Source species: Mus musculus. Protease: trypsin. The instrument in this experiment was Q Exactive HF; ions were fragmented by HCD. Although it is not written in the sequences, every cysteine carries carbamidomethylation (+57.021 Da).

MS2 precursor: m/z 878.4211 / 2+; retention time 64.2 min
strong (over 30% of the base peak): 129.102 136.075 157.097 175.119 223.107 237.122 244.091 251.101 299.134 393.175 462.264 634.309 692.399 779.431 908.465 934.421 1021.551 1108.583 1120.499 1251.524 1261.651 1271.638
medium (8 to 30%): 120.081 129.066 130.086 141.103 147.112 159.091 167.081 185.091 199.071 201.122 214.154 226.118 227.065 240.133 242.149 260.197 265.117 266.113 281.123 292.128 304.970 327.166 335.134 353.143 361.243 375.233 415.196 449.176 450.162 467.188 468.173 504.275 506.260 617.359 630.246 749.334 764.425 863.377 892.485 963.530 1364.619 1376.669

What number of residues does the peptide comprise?
16 amino acid residues.

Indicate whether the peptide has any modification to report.
Negative.

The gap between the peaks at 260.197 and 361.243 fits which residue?
The separation is 101.046, consistent with threonine (T) at residue mass 101.048.

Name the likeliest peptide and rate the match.
- EGPSNYSIESPSFTLK 0.99

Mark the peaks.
{"120.081": "imm(F)", "129.102": "y1-H2O", "130.086": "y1-NH3", "136.075": "imm(Y)", "147.112": "y1", "260.197": "y2", "266.113": "b3-H2O", "281.123": "internal PSN-H2O", "299.134": "internal PSN", "353.143": "b4-H2O", "361.243": "y3", "467.188": "b5-H2O", "468.173": "b5-NH3", "630.246": "b6-H2O", "692.399": "y6", "779.431": "y7", "908.465": "y8", "1021.551": "y9", "1108.583": "y10", "1271.638": "y11"}

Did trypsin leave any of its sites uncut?
No site was missed.

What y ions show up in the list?
y1, y2, y3, y6, y7, y8, y9, y10 and y11.

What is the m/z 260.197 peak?
That peak, m/z 260.197, is y2: the last 2 residues (LK), charge 1+.

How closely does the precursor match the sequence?
m/z (calc) = 878.4254; error = -4.9 ppm.